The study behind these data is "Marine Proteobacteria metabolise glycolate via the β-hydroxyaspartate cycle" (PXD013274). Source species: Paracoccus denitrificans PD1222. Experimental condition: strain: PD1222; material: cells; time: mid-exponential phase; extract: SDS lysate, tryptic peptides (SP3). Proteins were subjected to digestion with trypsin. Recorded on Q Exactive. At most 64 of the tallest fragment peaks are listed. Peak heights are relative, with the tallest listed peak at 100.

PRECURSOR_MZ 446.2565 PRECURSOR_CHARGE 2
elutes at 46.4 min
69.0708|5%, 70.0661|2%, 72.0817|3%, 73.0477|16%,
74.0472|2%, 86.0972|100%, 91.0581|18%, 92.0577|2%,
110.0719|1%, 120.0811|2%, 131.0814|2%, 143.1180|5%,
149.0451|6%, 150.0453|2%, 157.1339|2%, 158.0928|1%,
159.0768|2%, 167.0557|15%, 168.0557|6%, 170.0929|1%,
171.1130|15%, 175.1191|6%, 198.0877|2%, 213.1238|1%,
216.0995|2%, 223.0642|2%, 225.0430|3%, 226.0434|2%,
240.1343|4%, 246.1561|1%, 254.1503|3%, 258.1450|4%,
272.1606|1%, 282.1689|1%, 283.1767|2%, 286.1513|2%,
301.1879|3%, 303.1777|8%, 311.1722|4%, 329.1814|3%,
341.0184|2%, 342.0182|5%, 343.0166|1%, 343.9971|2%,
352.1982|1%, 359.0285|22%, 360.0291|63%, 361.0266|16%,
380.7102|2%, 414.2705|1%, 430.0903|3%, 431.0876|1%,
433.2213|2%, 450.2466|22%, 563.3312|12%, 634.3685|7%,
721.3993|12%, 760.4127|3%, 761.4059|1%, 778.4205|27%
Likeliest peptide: IGSAIFGAR (prob. 0.99)
Precursor error: +1.2 ppm
Share of listed intensity explained: 56%
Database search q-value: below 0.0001
Protein: Pyridoxal phosphate homeostasis protein (Pden_2762, A1B5Q2)
Taxon: Paracoccus denitrificans
Neutral mass: 890.498 Da
Residues the ladder does not order: none
Fragment ions:
86.0972 → imm. L/I
120.0811 → imm. F
131.0814 → internal SA-CO
143.1180 → a2
158.0928 → y1-NH3
159.0768 → internal SA
171.1130 → b2
175.1191 → y1
198.0877 → internal GSA-H2O
216.0995 → internal GSA
240.1343 → b3-H2O
246.1561 → y2
254.1503 → internal SAI-H2O
258.1450 → b3
272.1606 → internal SAI
282.1689 → y5++
286.1513 → y3-NH3
301.1879 → a4
303.1777 → y3
311.1722 → b4-H2O
329.1814 → b4
352.1982 → y7-H2O++
380.7102 → y8-H2O++
433.2213 → y4-NH3
450.2466 → y4
563.3312 → y5
634.3685 → y6
721.3993 → y7
760.4127 → y8-H2O
778.4205 → y8